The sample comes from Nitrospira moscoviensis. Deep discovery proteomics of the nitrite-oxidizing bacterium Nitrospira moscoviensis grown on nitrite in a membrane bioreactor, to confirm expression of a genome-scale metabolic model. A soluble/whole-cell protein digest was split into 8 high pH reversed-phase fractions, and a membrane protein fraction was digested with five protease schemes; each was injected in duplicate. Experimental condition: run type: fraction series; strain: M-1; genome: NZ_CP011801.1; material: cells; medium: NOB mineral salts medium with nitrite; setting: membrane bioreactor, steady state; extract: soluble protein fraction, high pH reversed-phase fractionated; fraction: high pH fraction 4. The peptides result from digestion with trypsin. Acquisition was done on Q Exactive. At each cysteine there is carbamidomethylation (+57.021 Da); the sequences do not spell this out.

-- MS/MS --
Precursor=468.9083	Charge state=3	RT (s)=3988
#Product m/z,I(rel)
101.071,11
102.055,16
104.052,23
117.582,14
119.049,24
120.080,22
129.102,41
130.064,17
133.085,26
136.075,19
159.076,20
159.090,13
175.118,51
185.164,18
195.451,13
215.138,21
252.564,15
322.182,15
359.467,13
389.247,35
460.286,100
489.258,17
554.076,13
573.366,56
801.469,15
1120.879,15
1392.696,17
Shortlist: {"ADMTGGAEVLATIR": "probable, 90%"}
Mods: none; Chemical formula: C58H101N17O21S; Precursor mass error: -3.4 ppm; Matched intensity: 51%; Cleavages seen: 5 of 13; From protein: Probable cytosol aminopeptidase (pepA, A0A0K2G6Y2); Position in protein: 292-305
Fragment matches: imm E 102.06, imm M 104.05, a2 159.08, y1 175.12, int TI 215.14, y3 389.25, y4 460.29, y5 573.37, y7 801.47